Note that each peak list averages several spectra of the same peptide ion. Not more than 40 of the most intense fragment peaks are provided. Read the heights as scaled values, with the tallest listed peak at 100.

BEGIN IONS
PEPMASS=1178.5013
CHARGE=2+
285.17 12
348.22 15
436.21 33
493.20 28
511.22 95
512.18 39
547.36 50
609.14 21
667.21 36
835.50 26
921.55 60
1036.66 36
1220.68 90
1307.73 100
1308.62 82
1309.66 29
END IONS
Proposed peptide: SGGSSES[Phospho]S[Phospho]PLSGQNSLSSLSISK - 0.15 / SGGSS[Phospho]ESS[Phospho]PLSGQNSLSSLSISK - 0.10 / SGGS[Phospho]SESS[Phospho]PLSGQNSLSSLSISK - 0.10 / S[Phospho]GGSSESS[Phospho]PLSGQNSLSSLSISK - 0.10 / something unlisted - 0.55
Fragment annotation for the leading candidate: 547.36 [y5+] | 921.55 [y9+] | 1220.68 [y12+] | 1307.73 [y13+] | 348.22 [a5+] | 1308.62 [y13+ 13C]

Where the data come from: Sample: Zea mays. The peptide ions were fragmented by HCD. Expect fragment mass errors of up to 0.5 m/z.